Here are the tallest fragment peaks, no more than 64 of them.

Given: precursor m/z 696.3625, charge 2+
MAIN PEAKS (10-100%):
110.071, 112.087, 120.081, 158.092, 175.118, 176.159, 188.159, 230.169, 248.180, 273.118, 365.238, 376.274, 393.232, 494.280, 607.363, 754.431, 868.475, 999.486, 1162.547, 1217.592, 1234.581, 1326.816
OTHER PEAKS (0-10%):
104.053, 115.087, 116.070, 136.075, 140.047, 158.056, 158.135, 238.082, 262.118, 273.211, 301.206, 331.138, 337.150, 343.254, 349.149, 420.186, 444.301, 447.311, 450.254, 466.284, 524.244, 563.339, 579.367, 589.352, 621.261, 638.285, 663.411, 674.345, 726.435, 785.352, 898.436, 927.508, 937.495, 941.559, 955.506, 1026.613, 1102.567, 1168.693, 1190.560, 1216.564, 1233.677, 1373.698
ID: (tmt)-YTIFNSFDR (99%)
Modifications: a TMT 6/10/11-plex tag on the N-terminus; Chemical formula: C62[13C]4H95N14[15N]O18; Theoretical neutral mass: 1390.7084 Da; Intensity explained: 60%; Bond coverage: 8 of 8; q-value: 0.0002; Taxon: Nematostella vectensis; Measured neutral mass: 1390.710 Da; Order not shown by the fragments: none
Fragment matches: 112.087 R-NH3 immonium, 120.081 F immonium, 136.075 Y immonium, 158.092 y1-NH3, 175.118 y1, 230.169 intact tag, 262.118 int FN, 273.118 y2-NH3, 331.138 int FNS-H2O, 349.149 int FNS, 365.238 a1, 393.232 b1, 420.186 y3-NH3, 466.284 a2, 494.280 b2, 524.244 y4, 579.367 a3, 589.352 b3-H2O, 607.363 b3, 621.261 y5-NH3, 638.285 y5, 726.435 a4, 754.431 b4, 785.352 y6, 868.475 b5, 898.436 y7, 927.508 a6, 937.495 b6-H2O, 955.506 b6, 999.486 y8, 1102.567 b7, 1217.592 b8

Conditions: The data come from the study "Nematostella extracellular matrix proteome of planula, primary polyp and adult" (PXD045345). The sample was prepared from Nematostella vectensis. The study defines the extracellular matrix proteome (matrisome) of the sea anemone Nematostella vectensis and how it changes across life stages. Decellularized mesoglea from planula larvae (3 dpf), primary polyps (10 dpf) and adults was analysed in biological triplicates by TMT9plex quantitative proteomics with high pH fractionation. The sample: material: decellularized mesoglea (extracellular matrix). Cleaved with trypsin. Measured on Q Exactive.